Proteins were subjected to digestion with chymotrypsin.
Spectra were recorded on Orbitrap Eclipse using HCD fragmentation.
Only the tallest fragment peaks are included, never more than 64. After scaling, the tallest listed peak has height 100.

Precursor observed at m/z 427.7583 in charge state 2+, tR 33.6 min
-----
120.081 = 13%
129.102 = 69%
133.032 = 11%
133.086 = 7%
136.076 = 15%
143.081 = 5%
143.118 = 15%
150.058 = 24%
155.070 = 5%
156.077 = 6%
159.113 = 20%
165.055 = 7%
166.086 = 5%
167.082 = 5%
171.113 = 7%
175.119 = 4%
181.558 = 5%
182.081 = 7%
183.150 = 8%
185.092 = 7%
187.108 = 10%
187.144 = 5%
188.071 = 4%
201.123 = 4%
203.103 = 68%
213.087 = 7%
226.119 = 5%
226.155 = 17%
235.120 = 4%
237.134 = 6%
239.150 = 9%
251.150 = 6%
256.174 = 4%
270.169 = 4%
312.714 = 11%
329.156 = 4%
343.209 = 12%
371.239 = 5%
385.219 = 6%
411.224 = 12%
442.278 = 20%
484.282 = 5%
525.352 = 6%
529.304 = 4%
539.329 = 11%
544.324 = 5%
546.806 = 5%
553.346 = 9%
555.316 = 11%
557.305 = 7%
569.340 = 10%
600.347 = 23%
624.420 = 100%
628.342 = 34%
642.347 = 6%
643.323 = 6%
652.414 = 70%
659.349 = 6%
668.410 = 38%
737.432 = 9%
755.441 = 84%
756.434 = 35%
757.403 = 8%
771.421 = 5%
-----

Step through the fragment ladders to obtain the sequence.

The precursor appears at m/z 427.7583 with charge 2+; its neutral mass is 853.502 Da.

The y-ion series, read from the C-terminus, with a start of 19.018 (water plus a proton):
y2 203.103: +184.085 = a gap that could be P + S
y 569.340: +366.237 = residues left unassigned
y 668.410: +99.070 = V
y 755.441: +87.031 = S
Remainder from the last y ion to MH+: 99.07 = V

b ions, from the N-terminus, starting at a proton (1.007):
b2 187.108: +186.101 = a gap that could be S + V
b4 442.278: +255.170 = a gap that could be R + V
b5 539.329: +97.051 = P
b6 652.414: +113.085 = L/I
Going from the last b ion to the whole peptide (MH+ minus water): 184.08 = a gap that could be P + S

From b 442.278, y 569.340 and the neutral mass: 156.10 = R

What the steps support is VSVRPL[184.085 Da]; they leave the rest open. L = Leu or Ile.

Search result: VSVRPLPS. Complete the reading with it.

- PS: calculated 184.085, observed 184.085
Peptide mass: 853.502 Da (calculated).

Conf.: 99%
Peak labels: a2 = 159.113; y2-H2O = 185.092; b2 = 187.108; y2 = 203.103; b5^2 = 270.169; int. SVR = 343.209; b4 = 442.278; b5 = 539.329; y5 = 569.340; a6 = 624.420; b6 = 652.414; y6 = 668.410; y7-H2O = 737.432; y7 = 755.441